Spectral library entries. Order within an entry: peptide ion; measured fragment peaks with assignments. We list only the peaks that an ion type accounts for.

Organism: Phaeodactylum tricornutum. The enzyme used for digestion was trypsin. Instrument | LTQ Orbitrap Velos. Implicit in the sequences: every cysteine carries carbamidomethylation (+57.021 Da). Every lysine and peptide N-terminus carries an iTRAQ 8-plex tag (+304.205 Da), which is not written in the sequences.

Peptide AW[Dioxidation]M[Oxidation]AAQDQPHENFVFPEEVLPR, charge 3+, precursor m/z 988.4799
[1710.8700,24] y14 isotope
[1709.8590,17] y14
[1475.7500,40] y12
[1346.7100,69] y11
[1254.5620,28] b8
[1232.6680,34] y10
[1190.5730,19] b8-CH4SO
[1126.5100,26] b7
[1085.6000,46] y9
[1062.5070,16] b7-CH4SO
[986.5330,83] y8
[967.1490,56] p-CH4SO 3+
[939.9200,15] b13 2+
[866.3890,21] b12 2+
[855.4300,38] y14 2+
[839.4610,100] y7
[744.8410,17] b10 2+
[613.3630,18] y5
[594.3130,32] b2
[484.3220,21] y4
[376.2450,65] b1
[272.1720,26] y2
[235.1180,23] internal PH
[207.1240,17] internal PH-CO
[175.1190,27] y1
Posterior probability: 90%

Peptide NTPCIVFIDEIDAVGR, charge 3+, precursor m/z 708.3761
[1134.5780,86] y10
[989.5330,25] b6
[987.5110,52] y9
[874.4250,100] y8
[759.3980,35] y7
[630.3570,29] y6
[517.2730,31] y5
[419.2510,26] b1
[402.2450,45] y4
[371.1990,25] y7-H2O 2+
[331.2100,9] y3
[261.1590,10] internal FI
[245.0770,8] internal DE
[233.1650,19] internal FI-CO
[232.1400,17] y2
[229.1180,9] internal ID
[175.1180,16] y1
Posterior probability: 95%

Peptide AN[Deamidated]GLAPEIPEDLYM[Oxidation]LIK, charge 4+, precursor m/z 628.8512
[1441.7841,9] y9
[1071.5959,29] b8
[987.5820,8] y5
[958.5140,49] b7
[890.9880,10] y12 2+
[824.5210,15] y4
[765.3120,12] internal PEDLYM[Oxidation]
[732.4170,96] b5
[721.3970,39] y9 2+
[704.4210,9] a5
[689.4000,11] y9-CH4SO 2+
[681.3100,9] internal PEIPED
[677.4850,30] y3
[661.3800,48] b4
[633.3830,8] a4
[618.2780,12] internal PEDLY
[564.3990,51] y2
[548.2960,38] b3
[491.2760,8] b2
[455.2150,17] internal IPED
[451.3160,100] y1
[412.7630,9] y4 2+
[342.1300,26] internal PED
[340.1870,14] internal PEI
[305.2090,6] cleaved tag
[282.7040,6] y2 2+
[227.1030,42] internal PE
[199.1080,11] internal PE-CO
[136.0760,25] immonium Y
Posterior probability: 98%